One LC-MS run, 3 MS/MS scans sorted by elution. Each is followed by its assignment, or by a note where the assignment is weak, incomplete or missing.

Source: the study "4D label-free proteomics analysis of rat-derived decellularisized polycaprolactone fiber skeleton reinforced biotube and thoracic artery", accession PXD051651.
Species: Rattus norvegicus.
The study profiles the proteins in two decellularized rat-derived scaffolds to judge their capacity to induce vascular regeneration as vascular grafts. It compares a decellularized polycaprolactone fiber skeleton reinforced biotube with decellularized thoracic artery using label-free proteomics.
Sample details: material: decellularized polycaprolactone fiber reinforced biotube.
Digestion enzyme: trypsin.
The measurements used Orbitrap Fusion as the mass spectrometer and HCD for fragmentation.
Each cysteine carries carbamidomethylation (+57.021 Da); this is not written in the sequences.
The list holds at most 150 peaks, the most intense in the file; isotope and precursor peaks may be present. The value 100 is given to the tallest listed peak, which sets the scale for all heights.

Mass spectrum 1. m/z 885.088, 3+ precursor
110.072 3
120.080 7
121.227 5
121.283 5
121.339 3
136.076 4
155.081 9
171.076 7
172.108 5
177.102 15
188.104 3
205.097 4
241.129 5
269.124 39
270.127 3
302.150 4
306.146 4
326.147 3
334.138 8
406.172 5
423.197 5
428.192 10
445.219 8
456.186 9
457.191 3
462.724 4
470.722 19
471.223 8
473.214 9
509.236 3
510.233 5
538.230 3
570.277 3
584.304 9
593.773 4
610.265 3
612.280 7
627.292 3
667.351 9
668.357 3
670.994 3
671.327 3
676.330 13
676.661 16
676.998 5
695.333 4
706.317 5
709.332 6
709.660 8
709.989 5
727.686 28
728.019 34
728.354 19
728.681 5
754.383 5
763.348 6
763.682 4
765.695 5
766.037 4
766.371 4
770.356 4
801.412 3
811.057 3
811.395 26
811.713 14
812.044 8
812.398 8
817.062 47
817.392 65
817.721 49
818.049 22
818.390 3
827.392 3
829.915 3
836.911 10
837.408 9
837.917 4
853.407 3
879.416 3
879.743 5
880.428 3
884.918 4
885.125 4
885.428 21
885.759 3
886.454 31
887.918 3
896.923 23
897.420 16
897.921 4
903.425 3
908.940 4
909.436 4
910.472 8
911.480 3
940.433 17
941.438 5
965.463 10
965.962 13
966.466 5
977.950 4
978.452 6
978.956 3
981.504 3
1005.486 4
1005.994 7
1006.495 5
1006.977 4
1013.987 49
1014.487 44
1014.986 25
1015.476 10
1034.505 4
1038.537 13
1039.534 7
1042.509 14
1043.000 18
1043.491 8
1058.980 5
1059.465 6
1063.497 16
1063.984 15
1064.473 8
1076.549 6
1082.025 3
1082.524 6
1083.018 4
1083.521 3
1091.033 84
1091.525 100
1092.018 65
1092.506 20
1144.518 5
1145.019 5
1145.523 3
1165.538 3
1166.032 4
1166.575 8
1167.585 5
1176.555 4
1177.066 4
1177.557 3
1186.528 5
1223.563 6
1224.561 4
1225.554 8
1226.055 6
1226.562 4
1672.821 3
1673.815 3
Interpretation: GFPGNPGPP[Oxidation]GSP[Oxidation]GAAGHQGAVGSP[Oxidation]GPAGPR, probability 0.65; something else, probability 0.35
Interpreted peaks:
| m/z | ion |
|---|---|
| 110.072 | imm(H) |
| 120.080 | imm(F) |
| 177.102 | a2 |
| 205.097 | b2 |
| 269.124 | int. PGN |
| 270.127 | int. PGN isotope |
| 302.150 | b3 |
| 326.147 | int. GNPG |
| 423.197 | int. PGNPG |
| 445.219 | a5 |
| 456.186 | b5-NH3 |
| 457.191 | b5-NH3 isotope |
| 473.214 | b5 |
| 509.236 | int. PGPP[Oxidation]GS |
| 570.277 | b6 |
| 610.265 | b7-NH3 |
| 627.292 | b7 |
| 667.351 | y7 |
| 668.357 | y7 isotope |
| 706.317 | b8-H2O |
| 754.383 | y8 |
| 811.395 | y9 |
| 812.398 | y9 isotope |
| 817.062 | y28 3+ |
| 817.392 | y28 3+ isotope |
| 817.721 | y28 3+ 2nd isotope |
| 818.049 | y28 3+ 3rd isotope |
| 836.911 | y19 2+ |
| 837.408 | y19 2+ isotope |
| 837.917 | y19 2+ 2nd isotope |
| 908.940 | y21 2+ |
| 909.436 | y21 2+ isotope |
| 910.472 | y10 |
| 911.480 | y10 isotope |
| 965.463 | y22 2+ |
| 965.962 | y22 2+ isotope |
| 966.466 | y22 2+ 2nd isotope |
| 981.504 | y11 |
| 1005.486 | y23-NH3 2+ |
| 1005.994 | y23-NH3 2+ isotope |
| 1006.495 | y23-NH3 2+ 2nd isotope |
| 1013.987 | y23 2+ |
| 1014.487 | y23 2+ isotope |
| 1014.986 | y23 2+ 2nd isotope |
| 1038.537 | y12 |
| 1039.534 | y12 isotope |
| 1042.509 | y24 2+ |
| 1082.025 | y25-H2O 2+ |
| 1082.524 | y25-NH3 2+ |
| 1083.018 | y25-NH3 2+ isotope |
| 1083.521 | y25-NH3 2+ 2nd isotope |
| 1091.033 | y25 2+ |
| 1091.525 | y25 2+ isotope |
| 1092.018 | y25 2+ 2nd isotope |
| 1166.575 | y13 |
| 1167.585 | y13 isotope |
| 1176.555 | y27 2+ |
| 1177.066 | y27 2+ isotope |
| 1177.557 | y27 2+ 2nd isotope |
| 1672.821 | y19 |
| 1673.815 | y19 isotope |

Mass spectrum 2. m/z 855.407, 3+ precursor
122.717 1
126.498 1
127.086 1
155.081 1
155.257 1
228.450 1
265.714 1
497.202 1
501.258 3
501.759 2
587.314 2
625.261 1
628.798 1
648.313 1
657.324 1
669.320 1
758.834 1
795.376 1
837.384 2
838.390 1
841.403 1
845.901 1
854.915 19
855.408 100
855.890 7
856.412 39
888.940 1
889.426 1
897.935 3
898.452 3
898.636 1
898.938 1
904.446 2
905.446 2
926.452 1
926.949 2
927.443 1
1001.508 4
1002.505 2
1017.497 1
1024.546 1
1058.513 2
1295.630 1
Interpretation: GNDGAVGAAGP[Oxidation]P[Oxidation]GPTGPTGPP[Oxidation]GFP[Oxidation]GAAGAK, probability 0.30; GNDGAVGAAGPP[Oxidation]GP[Oxidation]TGPTGPP[Oxidation]GFP[Oxidation]GAAGAK, probability 0.05; something else, probability 0.65
Positional isomers that this scan does not fully resolve.
Interpreted peaks for the first candidate:
| m/z | ion |
|---|---|
| 127.086 | int. GP-CO |
| 155.081 | int. GP |
| 497.202 | b6-NH3 |
| 501.258 | y11 2+ |
| 501.759 | y11 2+ isotope |
| 587.314 | y7 |
| 625.261 | b8-NH3 |
| 648.313 | y15-H2O 2+ |
| 657.324 | y15 2+ |
| 841.403 | y19 2+ |
| 855.408 | precursor 3+ |
| 888.940 | y20-H2O 2+ |
| 889.426 | y20-NH3 2+ |
| 897.935 | y20 2+ |
| 904.446 | y10 |
| 905.446 | y10 isotope |
| 926.452 | y21 2+ |
| 926.949 | y21 2+ isotope |
| 927.443 | y21 2+ 2nd isotope |
| 1001.508 | y11 |
| 1002.505 | y11 isotope |
| 1017.497 | y24-NH3 2+ |
| 1058.513 | y12 |
| 1295.630 | y15-H2O |

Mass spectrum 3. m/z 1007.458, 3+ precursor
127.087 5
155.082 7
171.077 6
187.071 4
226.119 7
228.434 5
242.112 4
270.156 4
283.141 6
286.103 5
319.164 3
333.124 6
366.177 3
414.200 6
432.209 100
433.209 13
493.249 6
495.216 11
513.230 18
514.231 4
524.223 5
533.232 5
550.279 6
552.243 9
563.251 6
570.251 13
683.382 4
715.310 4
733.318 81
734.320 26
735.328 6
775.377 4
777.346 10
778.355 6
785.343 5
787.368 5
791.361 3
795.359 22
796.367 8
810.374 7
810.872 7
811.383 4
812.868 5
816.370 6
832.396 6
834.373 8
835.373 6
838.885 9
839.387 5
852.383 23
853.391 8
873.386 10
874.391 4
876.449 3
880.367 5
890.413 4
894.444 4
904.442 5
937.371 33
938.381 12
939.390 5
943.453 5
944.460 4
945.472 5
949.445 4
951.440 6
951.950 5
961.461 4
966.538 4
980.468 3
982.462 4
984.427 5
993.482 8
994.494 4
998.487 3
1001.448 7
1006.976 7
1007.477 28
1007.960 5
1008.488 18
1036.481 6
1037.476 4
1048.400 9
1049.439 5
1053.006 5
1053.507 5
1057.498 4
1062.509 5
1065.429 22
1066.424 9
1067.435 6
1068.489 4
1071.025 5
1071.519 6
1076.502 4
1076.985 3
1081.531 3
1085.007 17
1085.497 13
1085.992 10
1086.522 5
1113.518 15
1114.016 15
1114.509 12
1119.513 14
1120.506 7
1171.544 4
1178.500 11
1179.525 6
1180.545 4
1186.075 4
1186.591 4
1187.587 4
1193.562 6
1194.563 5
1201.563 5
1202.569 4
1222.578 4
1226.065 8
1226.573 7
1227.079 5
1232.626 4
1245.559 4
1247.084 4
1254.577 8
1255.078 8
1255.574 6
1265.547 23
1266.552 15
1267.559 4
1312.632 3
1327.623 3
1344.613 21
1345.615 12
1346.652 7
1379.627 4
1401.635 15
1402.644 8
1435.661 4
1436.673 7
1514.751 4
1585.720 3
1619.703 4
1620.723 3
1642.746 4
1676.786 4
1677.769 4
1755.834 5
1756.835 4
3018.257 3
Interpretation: GETGPAGPQGPP[Oxidation]GPQGPSGLSIQGM[Oxidation]P[Oxidation]GMP[Oxidation]GDK, probability 0.70; something else, probability 0.30
Interpreted peaks:
| m/z | ion |
|---|---|
| 127.087 | int. GP-CO |
| 155.082 | int. GP |
| 171.077 | int. P[Oxidation]G |
| 187.071 | b2 |
| 226.119 | int. PQ |
| 242.112 | int. GPS |
| 283.141 | int. GPQ |
| 286.103 | int. P[Oxidation]GD |
| 319.164 | y3 |
| 333.124 | int. QGM[Oxidation] |
| 414.200 | y4-H2O |
| 432.209 | y4 |
| 433.209 | y4 isotope |
| 495.216 | b6-H2O |
| 513.230 | b6 |
| 514.231 | b6 isotope |
| 524.223 | y10-H2O 2+ |
| 552.243 | b7-H2O |
| 563.251 | y5 |
| 570.251 | b7 |
| 715.310 | y7-H2O |
| 733.318 | y7 |
| 734.320 | y7 isotope |
| 735.328 | y7 2nd isotope |
| 777.346 | b9-H2O |
| 778.355 | b9-H2O isotope |
| 795.359 | b9 |
| 796.367 | b9 isotope |
| 810.374 | y16 2+ |
| 810.872 | y16 2+ isotope |
| 834.373 | b10-H2O |
| 835.373 | b10-H2O isotope |
| 838.885 | y17 2+ |
| 839.387 | y17 2+ isotope |
| 852.383 | b10 |
| 853.391 | b10 isotope |
| 880.367 | y8 |
| 937.371 | y9 |
| 938.381 | y9 isotope |
| 939.390 | y9 2nd isotope |
| 949.445 | b11 |
| 951.440 | y19 2+ |
| 1001.448 | precursor-H2O 3+ |
| 1036.481 | y21 2+ |
| 1048.400 | y10-NH3 |
| 1053.006 | y22-CH4SO 2+ |
| 1053.507 | y22-CH4SO 2+ isotope |
| 1065.429 | y10 |
| 1066.424 | y10 isotope |
| 1067.435 | y10 2nd isotope |
| 1076.502 | y22-NH3 2+ |
| 1085.007 | y22 2+ |
| 1113.518 | y23 2+ |
| 1114.016 | y23 2+ isotope |
| 1114.509 | y23 2+ 2nd isotope |
| 1119.513 | b13 |
| 1178.500 | y11 |
| 1222.578 | y26-CH4SO 2+ |
| 1226.065 | y25 2+ |
| 1226.573 | y25 2+ isotope |
| 1227.079 | y25 2+ 2nd isotope |
| 1245.559 | y26-H2O 2+ |
| 1254.577 | y26 2+ |
| 1255.078 | y26 2+ isotope |
| 1255.574 | y26 2+ 2nd isotope |
| 1265.547 | y12 |
| 1266.552 | y12 isotope |
| 1267.559 | y12 2nd isotope |
| 1344.613 | b15 |
| 1345.615 | b15 isotope |
| 1401.635 | b16 |
| 1402.644 | b16 isotope |
| 1435.661 | y14 |
| 1585.720 | b18 |
| 1642.746 | b19 |
| 1676.786 | y17 |
| 1755.834 | b20 |
| 1756.835 | b20 isotope |